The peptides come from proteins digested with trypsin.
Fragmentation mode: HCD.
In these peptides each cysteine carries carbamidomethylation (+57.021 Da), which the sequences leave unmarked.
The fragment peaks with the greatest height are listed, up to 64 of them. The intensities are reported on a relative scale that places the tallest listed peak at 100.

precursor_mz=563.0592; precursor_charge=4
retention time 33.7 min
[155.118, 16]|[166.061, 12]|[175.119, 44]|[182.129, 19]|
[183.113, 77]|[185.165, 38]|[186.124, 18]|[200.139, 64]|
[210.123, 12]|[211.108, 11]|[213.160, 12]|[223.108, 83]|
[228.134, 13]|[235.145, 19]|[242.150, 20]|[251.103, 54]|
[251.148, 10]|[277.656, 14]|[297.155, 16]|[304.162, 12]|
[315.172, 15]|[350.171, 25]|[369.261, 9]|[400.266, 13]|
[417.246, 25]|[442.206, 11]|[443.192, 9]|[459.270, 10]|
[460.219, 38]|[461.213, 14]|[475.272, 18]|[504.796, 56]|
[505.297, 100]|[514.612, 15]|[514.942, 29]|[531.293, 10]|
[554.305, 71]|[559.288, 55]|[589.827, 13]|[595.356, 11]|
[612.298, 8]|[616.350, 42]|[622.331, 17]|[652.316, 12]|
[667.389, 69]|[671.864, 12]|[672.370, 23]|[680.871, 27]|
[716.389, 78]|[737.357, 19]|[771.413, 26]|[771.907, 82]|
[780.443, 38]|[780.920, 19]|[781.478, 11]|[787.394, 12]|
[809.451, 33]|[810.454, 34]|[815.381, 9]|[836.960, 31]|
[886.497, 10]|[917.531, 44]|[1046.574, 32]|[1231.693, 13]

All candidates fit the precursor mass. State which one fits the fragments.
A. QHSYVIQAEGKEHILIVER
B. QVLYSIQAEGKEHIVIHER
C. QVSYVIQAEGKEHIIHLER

QVSYVIQAEGKEHIIHLER, listed as C.

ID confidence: 0.99
Annotated peaks:
y1 +R: 175.12
y2 +E: 304.16
y3 +L: 417.25
y4 +H: 554.31
y4^2+: 277.66
y5 +I: 667.39
y7 +HI: 917.53
y7^2+: 459.27
y8 +E: 1046.57
y10 +GK: 1231.69
y10^2+: 616.35
y11^2+ +E: 680.87
y12^2+ +A: 716.39
y14^2+ +IQ: 836.96
y15^2+ +V: 886.50
b2 +QV: 228.13
y11-H2O^2+: 671.86
y13-H2O^2+: 771.41
y13-NH3^2+: 771.91
b2-H2O: 210.12
b2-NH3: 211.11
b3-H2O: 297.16
b4-H2O: 460.22
b5-H2O: 559.29
b6-H2O: 672.37
a2: 200.14
int VI-CO: 185.17
int GK: 186.12
int VI: 213.16
int SY-CO: 223.11
int IQ: 242.15
int SY: 251.10
int VSY: 350.17